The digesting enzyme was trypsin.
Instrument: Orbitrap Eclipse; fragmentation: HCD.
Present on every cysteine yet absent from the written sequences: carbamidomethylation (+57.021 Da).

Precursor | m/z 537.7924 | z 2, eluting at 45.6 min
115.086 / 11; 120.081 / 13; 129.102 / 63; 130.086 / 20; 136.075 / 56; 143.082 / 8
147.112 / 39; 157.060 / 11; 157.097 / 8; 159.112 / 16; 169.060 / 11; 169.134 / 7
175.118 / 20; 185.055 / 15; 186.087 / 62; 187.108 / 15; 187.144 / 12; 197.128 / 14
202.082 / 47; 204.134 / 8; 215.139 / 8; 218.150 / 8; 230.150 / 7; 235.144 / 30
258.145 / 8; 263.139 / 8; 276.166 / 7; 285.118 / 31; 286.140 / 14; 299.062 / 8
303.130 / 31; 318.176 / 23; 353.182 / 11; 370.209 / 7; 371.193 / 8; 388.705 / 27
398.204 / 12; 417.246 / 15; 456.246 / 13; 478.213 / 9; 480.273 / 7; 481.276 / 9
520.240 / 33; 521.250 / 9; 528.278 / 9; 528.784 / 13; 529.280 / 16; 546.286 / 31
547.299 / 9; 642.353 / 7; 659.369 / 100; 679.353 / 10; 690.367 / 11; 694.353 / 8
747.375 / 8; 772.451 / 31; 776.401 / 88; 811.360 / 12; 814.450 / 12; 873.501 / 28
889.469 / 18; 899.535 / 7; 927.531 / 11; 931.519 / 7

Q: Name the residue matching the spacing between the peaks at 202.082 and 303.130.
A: The separation is 101.048, consistent with threonine (T) at residue mass 101.048.

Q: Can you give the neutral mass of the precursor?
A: Neutral mass = 2 × (m/z − 1.00728) = 1073.570 Da.

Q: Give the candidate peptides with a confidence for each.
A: SNTIIEVNGK
P(correct): 99%

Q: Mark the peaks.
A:
ion	m/z
y1-H2O	129.102
y1-NH3	130.086
y1	147.112
b2-NH3	185.055
y2-NH3	187.108
b2	202.082
y2	204.134
b3-H2O	285.118
b3	303.130
y3	318.176
b4-H2O	398.204
y4	417.246
internal IEVN	456.246
y5-H2O	528.278
prec-H2O++	528.784
prec-NH3++	529.280
y5	546.286
y6	659.369
y7	772.451
y8	873.501

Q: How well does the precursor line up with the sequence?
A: Using the theoretical m/z of 537.7931, one obtains an error of -1.3 ppm.

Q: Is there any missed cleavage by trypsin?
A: None were missed.

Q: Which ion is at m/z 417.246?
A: What appears at m/z 417.246 is y4, namely the last 4 residues (VNGK), charge 1+.

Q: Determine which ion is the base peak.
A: The peak at m/z 659.369 is assigned to y6, which represents the last 6 residues (IEVNGK), charge 1+.